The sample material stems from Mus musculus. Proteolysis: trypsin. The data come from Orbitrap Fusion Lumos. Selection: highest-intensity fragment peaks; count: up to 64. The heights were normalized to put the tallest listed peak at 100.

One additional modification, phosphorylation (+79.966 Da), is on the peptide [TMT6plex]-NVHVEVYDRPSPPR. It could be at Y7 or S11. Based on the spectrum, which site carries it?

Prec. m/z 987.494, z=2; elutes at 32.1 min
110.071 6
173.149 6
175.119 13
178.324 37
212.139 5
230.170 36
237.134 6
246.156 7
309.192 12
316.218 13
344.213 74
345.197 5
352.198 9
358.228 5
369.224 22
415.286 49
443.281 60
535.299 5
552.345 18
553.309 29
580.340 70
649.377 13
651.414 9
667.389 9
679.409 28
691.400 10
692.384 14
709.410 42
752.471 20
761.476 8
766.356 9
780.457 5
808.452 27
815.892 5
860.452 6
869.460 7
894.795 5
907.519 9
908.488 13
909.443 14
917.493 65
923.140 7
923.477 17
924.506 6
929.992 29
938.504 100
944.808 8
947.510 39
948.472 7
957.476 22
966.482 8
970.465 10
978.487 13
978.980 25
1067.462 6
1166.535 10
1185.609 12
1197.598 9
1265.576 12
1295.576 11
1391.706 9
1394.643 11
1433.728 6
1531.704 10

Take y5 at 553.309, y6 at 709.410 and b8 at 1265.576: this evidence fits Y7 and not S11. It sits on Y7: [TMT6plex]-NVHVEVY[Phospho]DRPSPPR.

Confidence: 99%
Annotated peaks: 110.071 [imm H], 175.119 [y1], 230.170 [cleaved tag], 237.134 [internal VH], 316.218 [a1], 344.213 [b1], 352.198 [y3-17], 369.224 [y3], 415.286 [a2], 443.281 [b2], 535.299 [y5-18], 552.345 [a3], 553.309 [y5], 580.340 [b3], 651.414 [a4], 679.409 [b4], 691.400 [y6-18], 692.384 [y6-17], 709.410 [y6], 766.356 [y12^2+], 780.457 [a5], 808.452 [b5], 815.892 [y13^2+], 907.519 [b6], 938.504 [precursor-98^2+], 978.487 [precursor-18^2+], 978.980 [precursor-17^2+], 1067.462 [y8], 1166.535 [y9], 1265.576 [b8], 1295.576 [y10], 1394.643 [y11], 1531.704 [y12]